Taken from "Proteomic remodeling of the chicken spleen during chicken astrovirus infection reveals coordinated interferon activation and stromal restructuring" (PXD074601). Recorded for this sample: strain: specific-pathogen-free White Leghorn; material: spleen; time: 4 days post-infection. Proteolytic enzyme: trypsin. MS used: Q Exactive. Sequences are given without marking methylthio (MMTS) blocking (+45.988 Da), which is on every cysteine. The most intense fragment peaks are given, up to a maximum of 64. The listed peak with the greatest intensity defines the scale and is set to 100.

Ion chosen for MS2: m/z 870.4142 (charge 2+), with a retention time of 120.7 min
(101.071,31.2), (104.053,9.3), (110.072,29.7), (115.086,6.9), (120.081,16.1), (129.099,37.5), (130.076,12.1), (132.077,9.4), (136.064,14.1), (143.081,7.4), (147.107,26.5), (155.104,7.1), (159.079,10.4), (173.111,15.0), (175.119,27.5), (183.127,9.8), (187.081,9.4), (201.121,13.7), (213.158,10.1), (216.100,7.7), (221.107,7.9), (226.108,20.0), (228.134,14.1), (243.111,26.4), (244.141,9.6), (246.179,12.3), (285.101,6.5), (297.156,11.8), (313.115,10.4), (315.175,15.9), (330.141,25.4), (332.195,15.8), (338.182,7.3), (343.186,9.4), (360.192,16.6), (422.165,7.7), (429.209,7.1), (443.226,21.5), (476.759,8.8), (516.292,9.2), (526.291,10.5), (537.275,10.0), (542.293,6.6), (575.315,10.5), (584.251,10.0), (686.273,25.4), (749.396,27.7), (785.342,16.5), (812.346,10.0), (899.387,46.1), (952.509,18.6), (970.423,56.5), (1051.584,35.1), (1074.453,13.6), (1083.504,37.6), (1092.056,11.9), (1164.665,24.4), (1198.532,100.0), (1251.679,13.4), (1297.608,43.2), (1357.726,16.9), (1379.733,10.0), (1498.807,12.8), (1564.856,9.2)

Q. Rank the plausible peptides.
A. ISNQVDLANVCAQYR (almost certain, 99%)

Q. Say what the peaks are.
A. 175.119 (y1+); 338.182 (y2+); 537.275 (y4+); 686.273 (y5+); 785.342 (y6+); 899.387 (y7+); 970.423 (y8+); 1083.504 (y9+); 1198.532 (y10+); 1297.608 (y11+); 201.121 (b2+); 443.226 (b4+); 542.293 (b5+); 297.156 (b3-H2O+); 330.141 (SNQ internal); 429.209 (SNQV internal); 101.071 (immonium Q)

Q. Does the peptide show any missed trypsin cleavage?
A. The peptide contains none.

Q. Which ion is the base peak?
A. m/z 1198.532 is labelled y10+, which refers to the last 10 residues (DLANVCAQYR), charge 1+.

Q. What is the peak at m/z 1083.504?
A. m/z 1083.504: y9+, the last 9 residues (LANVCAQYR), charge 1+.